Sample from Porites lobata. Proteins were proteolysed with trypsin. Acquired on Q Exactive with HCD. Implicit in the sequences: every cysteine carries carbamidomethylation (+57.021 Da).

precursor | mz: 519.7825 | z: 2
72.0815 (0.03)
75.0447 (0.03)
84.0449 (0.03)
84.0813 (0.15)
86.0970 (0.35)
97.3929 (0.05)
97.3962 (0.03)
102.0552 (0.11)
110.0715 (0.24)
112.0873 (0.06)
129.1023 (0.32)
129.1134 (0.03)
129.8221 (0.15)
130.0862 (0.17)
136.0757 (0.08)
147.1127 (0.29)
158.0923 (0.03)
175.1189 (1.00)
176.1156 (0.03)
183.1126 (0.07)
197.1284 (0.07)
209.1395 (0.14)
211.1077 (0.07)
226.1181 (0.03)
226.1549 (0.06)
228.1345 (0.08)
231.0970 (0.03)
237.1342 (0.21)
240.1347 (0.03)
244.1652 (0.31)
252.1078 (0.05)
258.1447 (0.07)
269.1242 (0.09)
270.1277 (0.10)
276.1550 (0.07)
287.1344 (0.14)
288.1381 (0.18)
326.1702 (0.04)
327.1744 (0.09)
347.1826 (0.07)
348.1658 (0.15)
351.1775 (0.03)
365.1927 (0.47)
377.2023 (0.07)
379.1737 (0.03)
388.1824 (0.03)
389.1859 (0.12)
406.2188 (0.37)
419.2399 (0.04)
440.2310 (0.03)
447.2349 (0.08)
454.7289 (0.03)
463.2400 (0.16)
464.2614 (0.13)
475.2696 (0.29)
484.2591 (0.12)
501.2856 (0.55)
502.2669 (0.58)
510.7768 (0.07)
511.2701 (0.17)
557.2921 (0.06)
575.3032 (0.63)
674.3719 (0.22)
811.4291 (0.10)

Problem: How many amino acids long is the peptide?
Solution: Residue count: 9.

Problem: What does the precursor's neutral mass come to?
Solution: 1037.550 Da, found by subtracting 1.00728 from the m/z and multiplying the difference by 2.

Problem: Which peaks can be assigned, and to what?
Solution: 147.11 [y1], 276.16 [y2], 377.20 [y3], 575.30 [y5], 674.37 [y6], 811.43 [y7], 406.22 [y7++], 463.24 [y8++], 228.13 [b2], 365.19 [b3], 464.26 [b4], 129.10 [y1-H2O], 130.09 [y1-NH3], 258.14 [y2-H2O], 557.29 [y5-H2O], 454.73 [y8-NH3++], 211.11 [b2-NH3], 347.18 [b3-H2O], 348.17 [b3-NH3], 447.23 [b4-NH3], 510.78 [p-H2O++], 511.27 [p-NH3++], 197.13 [internal VP], 209.14 [internal HV-CO], 231.10 [internal TE], 237.13 [internal HV], 252.11 [internal NH], 351.18 [internal NHV], 72.08 [imm V], 84.04 [imm E-H2O], 84.08 [imm K-NH3], 86.10 [imm L/I], 102.06 [imm E], 110.07 [imm H]

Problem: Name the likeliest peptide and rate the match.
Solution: LNHVPTTEK
Confidence: 0.99

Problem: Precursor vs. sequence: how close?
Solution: The calculated value is m/z 519.7826, and the resulting error is -0.1 ppm.